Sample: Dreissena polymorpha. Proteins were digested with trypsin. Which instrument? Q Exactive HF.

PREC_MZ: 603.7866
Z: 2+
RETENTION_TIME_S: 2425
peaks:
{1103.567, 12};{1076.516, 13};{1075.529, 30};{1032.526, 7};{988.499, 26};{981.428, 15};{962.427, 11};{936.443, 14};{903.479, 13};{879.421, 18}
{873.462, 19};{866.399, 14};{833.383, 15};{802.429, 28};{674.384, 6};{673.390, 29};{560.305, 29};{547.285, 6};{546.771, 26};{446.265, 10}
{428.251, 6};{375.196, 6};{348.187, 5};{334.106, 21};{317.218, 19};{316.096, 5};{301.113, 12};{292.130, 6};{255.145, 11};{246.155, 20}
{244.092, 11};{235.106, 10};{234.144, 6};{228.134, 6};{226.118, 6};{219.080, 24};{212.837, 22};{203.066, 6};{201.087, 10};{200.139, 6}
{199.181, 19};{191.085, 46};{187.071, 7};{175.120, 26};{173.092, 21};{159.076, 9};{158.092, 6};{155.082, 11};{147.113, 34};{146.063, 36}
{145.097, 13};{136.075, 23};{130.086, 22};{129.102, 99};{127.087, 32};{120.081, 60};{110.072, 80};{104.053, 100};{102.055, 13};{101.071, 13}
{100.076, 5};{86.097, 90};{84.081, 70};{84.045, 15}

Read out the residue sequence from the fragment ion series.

Charge 2+ and m/z 603.7866 put the neutral mass of the precursor at 1205.559 Da.

y ladder (C-terminus first), start = water + proton (19.018):
y1 147.113: +128.095 = K
y3 317.218: +170.105 = possibly A + V, or G + L/I (order not shown)
y4 446.265: +129.047 = E
y5 560.305: +114.040 = N
y6 673.390: +113.085 = L/I
y7 802.429: +129.039 = E
y8 873.462: +71.033 = A
y9 988.499: +115.037 = D
y10 1075.529: +87.030 = S
What is left from the last y ion to MH+: 131.04 = M

b series, N-terminal end first, starting from the mass of a proton (1.007):
b2 219.080: +218.073 = possibly A + M(+15.99), or M + S (order not shown)
b3 334.106: +115.026 = D

Reading, N- to C-terminus: MSDAELNE[gap 170.105]K (unresolved stretches are given as masses). L stands for leucine or isoleucine, which have the same mass.

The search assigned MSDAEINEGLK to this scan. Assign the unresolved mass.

Gap 170.105 -> GL (170.106)
The whole peptide comes to 1205.560 Da, against 1205.559 measured.

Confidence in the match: 0.99
Annotation: 84.045: imm. E-H2O, 84.081: imm. K-NH3, 86.097: imm. L/I, 102.055: imm. E, 104.053: imm. M, 129.102: y1-H2O, 130.086: y1-NH3, 147.113: y1, 191.085: a2, 219.080: b2, 301.113: int NEG, 316.096: b3-H2O, 317.218: y3, 334.106: b3, 428.251: y4-H2O, 446.265: y4, 560.305: y5, 673.390: y6, 802.429: y7, 873.462: y8, 988.499: y9, 1075.529: y10